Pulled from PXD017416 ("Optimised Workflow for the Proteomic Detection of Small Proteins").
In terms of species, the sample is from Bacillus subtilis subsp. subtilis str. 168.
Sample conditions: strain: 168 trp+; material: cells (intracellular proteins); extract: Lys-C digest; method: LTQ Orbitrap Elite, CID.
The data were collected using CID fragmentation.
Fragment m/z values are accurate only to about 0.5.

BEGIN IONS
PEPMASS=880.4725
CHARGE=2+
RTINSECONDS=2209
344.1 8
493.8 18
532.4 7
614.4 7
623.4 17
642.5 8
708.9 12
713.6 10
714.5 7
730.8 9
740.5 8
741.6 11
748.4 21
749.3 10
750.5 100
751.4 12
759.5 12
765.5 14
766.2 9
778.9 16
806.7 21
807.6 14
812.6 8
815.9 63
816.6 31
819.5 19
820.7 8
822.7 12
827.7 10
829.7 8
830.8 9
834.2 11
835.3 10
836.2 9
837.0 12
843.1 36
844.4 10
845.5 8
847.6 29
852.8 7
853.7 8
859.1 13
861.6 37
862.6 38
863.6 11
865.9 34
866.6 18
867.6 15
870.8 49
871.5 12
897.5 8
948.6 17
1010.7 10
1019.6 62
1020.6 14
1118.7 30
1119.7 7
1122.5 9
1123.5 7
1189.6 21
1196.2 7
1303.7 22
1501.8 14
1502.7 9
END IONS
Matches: {"TELINAVAEASELSK(cam)K": 0.50, "TELINAVAEASE(cam)LSKK": 0.20, "TELINAVAEASELSKK(cam)": 0.05}
Observed mass: 1758.930 Da
Ion assignments (best match):
m/z 344.1: b3
m/z 532.4: y4
m/z 614.4: a6
m/z 642.5: b6
m/z 708.9: y13++
m/z 748.4: y6
m/z 749.3: y6 isotope
m/z 765.5: y14++
m/z 812.6: b8
m/z 819.5: y7
m/z 820.7: y7 isotope
m/z 871.5: precursor-H2O++
m/z 948.6: y8
m/z 1019.6: y9
m/z 1020.6: y9 isotope
m/z 1118.7: y10
m/z 1119.7: y10 isotope
m/z 1189.6: y11
m/z 1303.7: y12